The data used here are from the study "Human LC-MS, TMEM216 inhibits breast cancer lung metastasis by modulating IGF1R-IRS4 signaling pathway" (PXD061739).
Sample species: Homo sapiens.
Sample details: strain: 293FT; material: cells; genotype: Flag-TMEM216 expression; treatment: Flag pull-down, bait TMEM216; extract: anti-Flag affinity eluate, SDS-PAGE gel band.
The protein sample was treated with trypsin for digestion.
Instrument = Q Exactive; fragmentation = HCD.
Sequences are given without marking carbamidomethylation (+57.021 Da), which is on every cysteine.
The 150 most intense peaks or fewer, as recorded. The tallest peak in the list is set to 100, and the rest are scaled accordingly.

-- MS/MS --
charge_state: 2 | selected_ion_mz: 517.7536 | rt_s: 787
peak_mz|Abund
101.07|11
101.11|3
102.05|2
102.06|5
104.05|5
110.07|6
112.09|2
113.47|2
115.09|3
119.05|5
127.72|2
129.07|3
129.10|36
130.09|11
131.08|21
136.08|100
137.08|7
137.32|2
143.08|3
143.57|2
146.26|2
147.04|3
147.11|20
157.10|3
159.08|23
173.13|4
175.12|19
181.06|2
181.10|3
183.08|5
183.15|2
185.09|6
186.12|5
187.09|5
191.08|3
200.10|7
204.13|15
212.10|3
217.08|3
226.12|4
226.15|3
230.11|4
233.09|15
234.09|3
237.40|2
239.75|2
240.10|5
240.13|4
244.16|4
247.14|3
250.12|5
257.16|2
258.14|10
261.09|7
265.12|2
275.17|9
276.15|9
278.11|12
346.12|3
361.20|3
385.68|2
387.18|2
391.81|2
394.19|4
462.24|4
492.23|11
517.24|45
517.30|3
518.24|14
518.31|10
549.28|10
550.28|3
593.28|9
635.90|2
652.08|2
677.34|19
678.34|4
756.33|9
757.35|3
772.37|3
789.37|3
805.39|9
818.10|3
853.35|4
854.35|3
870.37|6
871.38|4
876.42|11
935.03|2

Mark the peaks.
175.12 y1 +R, 361.20 y2 +W, 462.24 y3 +T, 549.28 y4 +S, 677.34 y5 +Q, 805.39 y6 +Q, 876.42 y7 +A, 159.08 b2 +SA, 230.11 b3 +A, 394.19 y6-H2O(2+), 212.10 b3-H2O, 131.08 a2, 101.07 imm(Q), 112.09 imm(R-NH3), 550.28 y4 M+1, 678.34 y5 M+1

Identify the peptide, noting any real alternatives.
SAAQQSTWR (firm)

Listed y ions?
y1, y2, y3, y4, y5, y6 and y7.

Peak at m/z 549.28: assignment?
Peak m/z 549.28 -> y4: the last 4 residues (STWR), charge 1+.

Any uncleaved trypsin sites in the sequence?
Missed sites: 0.